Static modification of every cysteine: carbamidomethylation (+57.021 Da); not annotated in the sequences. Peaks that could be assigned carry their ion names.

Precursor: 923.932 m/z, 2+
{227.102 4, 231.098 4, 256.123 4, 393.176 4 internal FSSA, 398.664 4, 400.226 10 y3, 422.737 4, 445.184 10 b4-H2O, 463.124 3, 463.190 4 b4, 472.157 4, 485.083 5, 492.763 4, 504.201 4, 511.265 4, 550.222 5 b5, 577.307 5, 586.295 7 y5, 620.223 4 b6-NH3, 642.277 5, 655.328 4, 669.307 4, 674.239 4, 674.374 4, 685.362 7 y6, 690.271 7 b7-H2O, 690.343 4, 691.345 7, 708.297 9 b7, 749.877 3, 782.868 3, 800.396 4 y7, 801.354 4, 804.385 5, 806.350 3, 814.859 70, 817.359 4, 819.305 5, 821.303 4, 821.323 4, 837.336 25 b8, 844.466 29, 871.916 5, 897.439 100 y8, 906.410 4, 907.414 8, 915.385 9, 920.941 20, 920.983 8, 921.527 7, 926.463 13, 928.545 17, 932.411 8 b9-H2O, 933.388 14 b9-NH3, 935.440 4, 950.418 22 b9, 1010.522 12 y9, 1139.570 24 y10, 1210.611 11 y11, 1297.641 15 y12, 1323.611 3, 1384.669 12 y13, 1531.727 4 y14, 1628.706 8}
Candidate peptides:
#1 NNSFSSAEIPDVADQPR, 99%
Elemental formula: C77H119N23O30
Matched intensity: 50%
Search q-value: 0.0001
Measured neutral mass: 1845.849 Da
Order taken from the database: N1-S3, A13-D14, Q15-R17

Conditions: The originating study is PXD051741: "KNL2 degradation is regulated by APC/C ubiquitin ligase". The sample was sourced from Arabidopsis thaliana. GS-tagged KNL2 was affinity-purified on IgG magnetic beads from PSB-D cell extracts, separated by SDS-PAGE, and the gel lanes were sliced and digested in-gel with trypsin. Peptides were run on a C18 nanoLC coupled to a maXis plus UHR-QTOF with DDA and CID. Experimental condition: extract: IgG bead affinity purification, in-gel tryptic digest. Enzyme used for proteolysis: trypsin. Instrument: maXis.